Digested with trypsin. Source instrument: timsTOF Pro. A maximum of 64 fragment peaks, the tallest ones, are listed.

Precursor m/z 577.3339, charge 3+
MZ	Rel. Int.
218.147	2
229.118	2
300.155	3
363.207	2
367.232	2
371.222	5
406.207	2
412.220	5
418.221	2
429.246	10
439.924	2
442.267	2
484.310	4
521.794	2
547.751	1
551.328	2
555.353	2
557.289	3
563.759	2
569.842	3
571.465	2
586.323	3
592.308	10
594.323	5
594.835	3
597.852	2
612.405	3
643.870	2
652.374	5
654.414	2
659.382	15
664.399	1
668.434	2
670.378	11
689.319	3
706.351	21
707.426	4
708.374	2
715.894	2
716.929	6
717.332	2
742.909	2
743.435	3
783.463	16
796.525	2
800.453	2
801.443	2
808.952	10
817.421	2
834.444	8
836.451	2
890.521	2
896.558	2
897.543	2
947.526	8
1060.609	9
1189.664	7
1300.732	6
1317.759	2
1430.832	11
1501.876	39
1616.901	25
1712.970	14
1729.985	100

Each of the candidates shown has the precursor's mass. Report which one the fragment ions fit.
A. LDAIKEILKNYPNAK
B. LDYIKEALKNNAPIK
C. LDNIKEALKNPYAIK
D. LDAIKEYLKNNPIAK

LDAIKEILKNYPNAK, labeled A. The b and y ions that match come to 20 for A, 6 for B, 4 for C and 14 for D.

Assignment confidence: confident
Matched peaks: y2 (218.15); b2 (229.12); b3 (300.16); KNY internal (406.21); y4-NH3 (412.22); y4 (429.25); AIKE internal (442.27); IKEI internal (484.31); b10^2 (569.84); y10-H2O^2 (586.32); y5 (592.31); b6-H2O (652.37); y11^2 (659.38); b6 (670.38); y6-NH3 (689.32); y6 (706.35); b7 (783.46); y14-NH3^2 (800.45); y14^2 (808.95); y7-NH3 (817.42); y7 (834.44); b8 (896.56); y8 (947.53); y9 (1060.61); y10 (1189.66); y11-NH3 (1300.73); y11 (1317.76); y12 (1430.83); y13 (1501.88); y14 (1616.90); p (1729.99)